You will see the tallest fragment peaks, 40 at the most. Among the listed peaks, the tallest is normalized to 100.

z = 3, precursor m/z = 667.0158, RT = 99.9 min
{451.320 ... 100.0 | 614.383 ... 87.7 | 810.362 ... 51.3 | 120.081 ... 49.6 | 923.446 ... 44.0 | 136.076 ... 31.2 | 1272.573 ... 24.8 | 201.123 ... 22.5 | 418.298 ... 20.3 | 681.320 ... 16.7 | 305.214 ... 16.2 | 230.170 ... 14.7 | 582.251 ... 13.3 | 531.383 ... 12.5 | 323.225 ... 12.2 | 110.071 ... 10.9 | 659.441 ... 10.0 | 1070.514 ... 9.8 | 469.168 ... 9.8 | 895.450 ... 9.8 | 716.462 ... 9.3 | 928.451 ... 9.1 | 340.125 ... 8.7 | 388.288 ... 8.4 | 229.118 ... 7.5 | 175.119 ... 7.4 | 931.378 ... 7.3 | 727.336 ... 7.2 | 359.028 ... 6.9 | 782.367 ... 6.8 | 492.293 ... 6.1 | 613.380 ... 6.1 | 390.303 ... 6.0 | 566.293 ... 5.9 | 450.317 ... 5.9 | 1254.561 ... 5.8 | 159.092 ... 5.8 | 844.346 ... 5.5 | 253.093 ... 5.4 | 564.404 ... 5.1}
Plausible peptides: {"DLISHDELFSDIYK(tmtpro)": 0.99}
Modifications: a TMTpro tag on K14
Formula: C85[13C]7H140N18[15N]2O29
Monoisotopic mass: 1998.0271 Da
Precursor error: -0.7 ppm
Cleavages seen: 9 of 13
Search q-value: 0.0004
Species: Mus musculus
Measured neutral mass: 1998.026 Da
Residues whose order the peaks leave open: D1-L2, I3-H5, S10-D11
Peaks accounted for:
mz,ion
451.320,y1
614.383,y2
229.118,b2
566.293,b5
681.320,b6
810.362,b7
923.446,b8
1070.514,b9
1272.573,b11
1254.561,b11-H2O
201.123,a2
782.367,a7
895.450,a8
253.093,internal HD
340.125,internal SHD
469.168,internal SHDE
110.071,Imm-H
120.081,Imm-F
136.076,Imm-Y
305.214,tag ion

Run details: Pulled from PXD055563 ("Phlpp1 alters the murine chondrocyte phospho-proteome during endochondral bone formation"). organism=Mus musculus. The sample: material: chondrocytes; extract: total protein (unenriched); fraction: 06. Proteins were subjected to digestion with trypsin. Which instrument? Orbitrap Fusion Lumos.